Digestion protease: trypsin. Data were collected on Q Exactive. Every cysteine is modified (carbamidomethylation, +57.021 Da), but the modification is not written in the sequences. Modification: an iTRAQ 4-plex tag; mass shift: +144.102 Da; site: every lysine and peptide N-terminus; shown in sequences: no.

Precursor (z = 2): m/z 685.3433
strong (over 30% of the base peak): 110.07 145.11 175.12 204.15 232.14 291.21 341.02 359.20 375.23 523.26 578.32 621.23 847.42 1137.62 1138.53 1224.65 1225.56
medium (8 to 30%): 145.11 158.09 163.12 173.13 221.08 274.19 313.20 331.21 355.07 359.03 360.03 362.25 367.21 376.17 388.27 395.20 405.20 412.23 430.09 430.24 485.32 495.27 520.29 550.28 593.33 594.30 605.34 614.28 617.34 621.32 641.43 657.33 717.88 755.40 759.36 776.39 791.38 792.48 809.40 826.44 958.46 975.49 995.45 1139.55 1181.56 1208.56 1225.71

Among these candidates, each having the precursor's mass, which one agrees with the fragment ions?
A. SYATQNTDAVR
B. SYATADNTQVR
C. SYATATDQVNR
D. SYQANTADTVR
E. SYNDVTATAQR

Answer: D
Matched b and y ions by option: 7 for A, 7 for B, 5 for C, 13 for D and 5 for E.

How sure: confident
Interpreted peaks: 175.12: y1, 274.19: y2, 375.23: y3, 776.39: y7, 847.42: y8, 975.49: y9, 1138.53: y10, 232.14: b1, 395.20: b2, 523.26: b3, 594.30: b4, 809.40: b6, 995.45: b8, 158.09: y1-NH3, 759.36: y7-NH3, 958.46: y9-NH3, 791.38: b6-H2O, 204.15: a1, 367.21: a2, 495.27: a3, 145.11: intact tag